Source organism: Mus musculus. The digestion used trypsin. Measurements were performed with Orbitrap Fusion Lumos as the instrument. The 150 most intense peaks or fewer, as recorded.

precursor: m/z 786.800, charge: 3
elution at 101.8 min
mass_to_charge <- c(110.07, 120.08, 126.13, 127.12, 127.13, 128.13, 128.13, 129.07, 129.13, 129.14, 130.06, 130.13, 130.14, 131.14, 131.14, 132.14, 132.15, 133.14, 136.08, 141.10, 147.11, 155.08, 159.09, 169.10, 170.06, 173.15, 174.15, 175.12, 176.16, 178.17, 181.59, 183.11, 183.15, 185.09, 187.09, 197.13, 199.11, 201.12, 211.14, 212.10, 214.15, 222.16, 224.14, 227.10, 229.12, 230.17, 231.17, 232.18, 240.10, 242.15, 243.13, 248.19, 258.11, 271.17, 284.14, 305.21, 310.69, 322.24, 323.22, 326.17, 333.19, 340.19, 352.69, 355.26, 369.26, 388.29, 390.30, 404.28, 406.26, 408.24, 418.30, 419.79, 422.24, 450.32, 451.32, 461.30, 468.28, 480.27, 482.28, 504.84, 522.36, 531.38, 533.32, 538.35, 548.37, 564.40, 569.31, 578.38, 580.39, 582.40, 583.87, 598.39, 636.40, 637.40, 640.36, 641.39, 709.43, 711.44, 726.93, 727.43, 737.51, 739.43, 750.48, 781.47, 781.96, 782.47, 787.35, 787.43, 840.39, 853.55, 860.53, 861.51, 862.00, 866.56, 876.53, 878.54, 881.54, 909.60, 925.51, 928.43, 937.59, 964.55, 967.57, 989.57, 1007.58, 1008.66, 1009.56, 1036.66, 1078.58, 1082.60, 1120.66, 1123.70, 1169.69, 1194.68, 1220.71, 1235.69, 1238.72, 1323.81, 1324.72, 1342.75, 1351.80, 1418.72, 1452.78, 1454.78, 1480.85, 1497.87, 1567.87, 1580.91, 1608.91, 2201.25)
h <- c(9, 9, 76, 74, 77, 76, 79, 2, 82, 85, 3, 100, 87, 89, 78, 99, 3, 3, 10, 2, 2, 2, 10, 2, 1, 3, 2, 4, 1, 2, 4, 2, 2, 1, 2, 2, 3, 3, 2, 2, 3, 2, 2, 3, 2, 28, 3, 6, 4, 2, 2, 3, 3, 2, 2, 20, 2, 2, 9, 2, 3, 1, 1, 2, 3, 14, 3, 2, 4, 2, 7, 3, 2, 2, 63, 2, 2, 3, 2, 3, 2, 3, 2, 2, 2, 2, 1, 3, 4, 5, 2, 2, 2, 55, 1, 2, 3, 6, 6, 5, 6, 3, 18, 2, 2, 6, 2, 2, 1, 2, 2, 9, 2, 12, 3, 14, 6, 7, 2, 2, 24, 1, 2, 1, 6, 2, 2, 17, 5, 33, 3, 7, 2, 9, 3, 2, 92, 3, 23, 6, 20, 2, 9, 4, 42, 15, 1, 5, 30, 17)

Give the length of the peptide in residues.
Its length is 12 residues.

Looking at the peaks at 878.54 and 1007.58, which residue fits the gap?
Gap: 129.04 | Match: glutamate (E) | Residue mass: 129.04

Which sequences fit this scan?
[TMTpro]-K[TMTpro]EAVSDLEQLWK[TMTpro], 0.99

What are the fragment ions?
451.32 [y1+ +K[TMTpro]]; 637.40 [y2+ +W]; 750.48 [y3+ +L]; 878.54 [y4+ +Q]; 1007.58 [y5+ +E]; 1120.66 [y6+ +L]; 1235.69 [y7+ +D]; 737.51 [b1+ +[TMTpro]-K[TMTpro]]; 369.26 [b1++]; 866.56 [b2+ +E]; 937.59 [b3+ +A]; 1036.66 [b4+ +V]; 1123.70 [b5+ +S]; 1238.72 [b6+ +D]; 1351.80 [b7+ +L]; 1480.85 [b8+ +E]; 1608.91 [b9+ +Q]; 310.69 [y2-NH3++]; 860.53 [y4-H2O+]; 989.57 [y5-H2O+]; 1220.71 [b6-H2O+]; 909.60 [a3+]; 1008.66 [a4+]; 1323.81 [a7+]; 1580.91 [a9+]; 201.12 [int(DL-CO)]; 214.15 [int(QL-CO)]; 229.12 [int(DL)]; 240.10 [int(EQ-H2O)]; 242.15 [int(QL)]; 243.13 [int(LE)]; 258.11 [int(EQ)]; 159.09 [Imm-W]; 305.21 [intact tag]; 126.13 [tag reporter]; 127.12 [tag reporter]; 127.13 [tag reporter]; 128.13 [tag reporter]; 128.13 [tag reporter]; 129.13 [tag reporter]; 129.14 [tag reporter]; 130.13 [tag reporter]; 130.14 [tag reporter]; 131.14 [tag reporter]; 131.14 [tag reporter]; 132.14 [tag reporter]; 132.15 [tag reporter]; 133.14 [tag reporter]